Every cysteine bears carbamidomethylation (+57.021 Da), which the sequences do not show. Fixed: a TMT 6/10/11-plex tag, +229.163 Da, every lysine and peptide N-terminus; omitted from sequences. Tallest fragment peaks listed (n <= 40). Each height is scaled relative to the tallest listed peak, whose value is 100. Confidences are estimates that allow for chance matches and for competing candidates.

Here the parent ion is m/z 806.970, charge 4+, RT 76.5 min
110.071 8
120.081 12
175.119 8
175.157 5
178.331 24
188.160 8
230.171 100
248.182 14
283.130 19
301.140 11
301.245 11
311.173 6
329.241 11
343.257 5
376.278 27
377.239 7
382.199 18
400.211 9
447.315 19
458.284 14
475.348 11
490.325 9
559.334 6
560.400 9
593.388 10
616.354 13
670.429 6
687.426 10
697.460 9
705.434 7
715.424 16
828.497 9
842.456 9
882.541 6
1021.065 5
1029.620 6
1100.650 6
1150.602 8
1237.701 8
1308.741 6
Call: VETGVLKPGMVVTFAPVNVTTEVK with a sodium ion in place of a proton (+21.982 Da); the site is not settled (prob. 90%)
Observed mass: 3223.851 Da
What each peak is:
120.08	F immonium
230.17	intact tag
301.25	a1
311.17	PVN internal
329.24	b1
376.28	y1
458.28	b2
475.35	y2
559.33	b3
593.39	b7++
616.35	b4
670.43	b9++
687.43	a5
715.42	b5
1237.70	y9
1308.74	y10

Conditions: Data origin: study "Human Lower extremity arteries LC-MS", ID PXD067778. Sample organism: Homo sapiens. Digestion enzyme: trypsin. Instrument = TripleTOF 5600; fragmentation = HCD.